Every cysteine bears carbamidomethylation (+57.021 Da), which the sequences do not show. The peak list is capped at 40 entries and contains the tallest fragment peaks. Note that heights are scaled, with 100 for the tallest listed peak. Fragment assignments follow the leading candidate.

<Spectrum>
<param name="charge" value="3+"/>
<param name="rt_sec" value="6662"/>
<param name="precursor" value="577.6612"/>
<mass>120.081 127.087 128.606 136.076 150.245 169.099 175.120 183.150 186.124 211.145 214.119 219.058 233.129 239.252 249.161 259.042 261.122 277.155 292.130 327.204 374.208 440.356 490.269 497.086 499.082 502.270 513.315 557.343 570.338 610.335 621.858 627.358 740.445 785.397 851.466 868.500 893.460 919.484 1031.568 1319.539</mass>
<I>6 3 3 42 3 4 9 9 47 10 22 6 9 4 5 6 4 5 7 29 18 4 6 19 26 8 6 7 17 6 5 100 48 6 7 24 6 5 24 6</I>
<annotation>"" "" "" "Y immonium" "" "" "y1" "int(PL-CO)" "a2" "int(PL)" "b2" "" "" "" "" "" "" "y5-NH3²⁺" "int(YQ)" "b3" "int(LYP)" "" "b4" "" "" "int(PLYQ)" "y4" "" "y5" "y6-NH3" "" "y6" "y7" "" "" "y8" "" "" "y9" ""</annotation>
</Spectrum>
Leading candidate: NVLYPLYQLGGPQLR
ID confidence: confident
Modifications: none
Formula: C81H127N21O21
Calculated monoisotopic mass: 1729.9515 Da
Error: +5.9 ppm
Share of listed intensity explained: 75%
Cleavages seen: 10 of 14
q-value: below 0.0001
Protein: Large ribosomal subunit protein uL23m (Mrpl23, O35972)
Protein positions: 4-18

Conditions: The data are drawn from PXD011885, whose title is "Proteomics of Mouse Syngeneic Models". The biological source of the sample is Mus musculus. Experimental condition: strain: F9; tumor type: teratocarcinoma; extract: membrane-enriched fraction. Protein digestion was performed with trypsin. Mass spectrometer Q Exactive, fragmentation HCD.